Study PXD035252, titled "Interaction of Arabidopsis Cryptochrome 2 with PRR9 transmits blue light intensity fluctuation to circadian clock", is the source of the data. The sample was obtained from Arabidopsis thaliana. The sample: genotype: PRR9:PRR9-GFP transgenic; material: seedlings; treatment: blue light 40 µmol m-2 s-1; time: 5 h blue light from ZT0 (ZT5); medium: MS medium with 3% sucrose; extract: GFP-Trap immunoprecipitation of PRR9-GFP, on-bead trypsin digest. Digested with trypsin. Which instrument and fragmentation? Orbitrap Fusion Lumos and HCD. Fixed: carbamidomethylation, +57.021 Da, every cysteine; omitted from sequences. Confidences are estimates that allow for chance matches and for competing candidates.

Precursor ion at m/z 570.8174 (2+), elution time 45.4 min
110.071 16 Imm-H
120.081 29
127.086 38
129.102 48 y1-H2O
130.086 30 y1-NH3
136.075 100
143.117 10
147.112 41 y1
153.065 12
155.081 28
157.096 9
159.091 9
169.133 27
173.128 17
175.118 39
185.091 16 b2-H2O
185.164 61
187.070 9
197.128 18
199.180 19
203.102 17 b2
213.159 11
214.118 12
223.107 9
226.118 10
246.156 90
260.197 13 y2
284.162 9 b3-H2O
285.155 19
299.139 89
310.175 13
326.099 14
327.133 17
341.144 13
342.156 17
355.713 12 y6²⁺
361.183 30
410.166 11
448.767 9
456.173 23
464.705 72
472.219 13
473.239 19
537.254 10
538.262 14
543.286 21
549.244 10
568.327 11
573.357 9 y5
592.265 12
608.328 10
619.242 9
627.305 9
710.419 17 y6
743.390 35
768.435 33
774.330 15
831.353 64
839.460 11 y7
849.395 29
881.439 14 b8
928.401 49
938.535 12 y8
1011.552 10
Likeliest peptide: TTVEHALELK
P(correct): 0.90
Formula: C50H85N13O17 | Monoisotopic mass: 1139.6186 Da | Precursor mass error: +1.4 ppm | Intensity explained: 17% | Backbone bonds with an ion: 6 of 9 | Observed mass: 1139.620 Da | Residues the ladder does not order: A6-E8
Apparently also in the isolation window: LVPGGEDYYK [z=2] - 213.159 (b2), 310.175 (y2), 473.239 (y3), 774.330 (y6), 831.353 (y7), 928.401 (y8)